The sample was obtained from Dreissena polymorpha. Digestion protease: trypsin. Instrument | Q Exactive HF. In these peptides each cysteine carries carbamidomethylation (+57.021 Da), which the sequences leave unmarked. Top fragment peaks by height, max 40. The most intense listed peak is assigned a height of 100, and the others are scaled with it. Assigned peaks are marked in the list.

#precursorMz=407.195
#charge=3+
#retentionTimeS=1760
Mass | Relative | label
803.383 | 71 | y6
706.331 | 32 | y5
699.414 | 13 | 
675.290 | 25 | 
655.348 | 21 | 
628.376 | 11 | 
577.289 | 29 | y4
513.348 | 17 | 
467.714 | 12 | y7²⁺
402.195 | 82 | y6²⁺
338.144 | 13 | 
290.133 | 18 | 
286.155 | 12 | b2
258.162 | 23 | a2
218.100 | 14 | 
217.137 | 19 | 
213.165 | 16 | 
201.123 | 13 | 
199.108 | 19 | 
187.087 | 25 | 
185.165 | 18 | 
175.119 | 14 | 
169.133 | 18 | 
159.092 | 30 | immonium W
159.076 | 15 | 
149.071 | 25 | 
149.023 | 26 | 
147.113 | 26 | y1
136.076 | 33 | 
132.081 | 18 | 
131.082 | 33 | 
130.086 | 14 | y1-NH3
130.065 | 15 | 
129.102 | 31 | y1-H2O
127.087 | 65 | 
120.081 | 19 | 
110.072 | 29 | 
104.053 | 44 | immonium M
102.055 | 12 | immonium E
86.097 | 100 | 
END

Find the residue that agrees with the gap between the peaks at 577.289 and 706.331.
The match is glutamate (E): gap 129.042, residue mass 129.043.

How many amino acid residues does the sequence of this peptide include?
Residues: 9.

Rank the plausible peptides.
VWMPENCRK (99%)

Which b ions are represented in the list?
b2.

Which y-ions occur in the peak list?
y1, y4, y5, y6 and y7.

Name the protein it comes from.
Metalloendopeptidase (DPMN_132826, A0A9D4FVU7), residues 481 to 489; the same sequence is also encoded elsewhere (other genes: 3).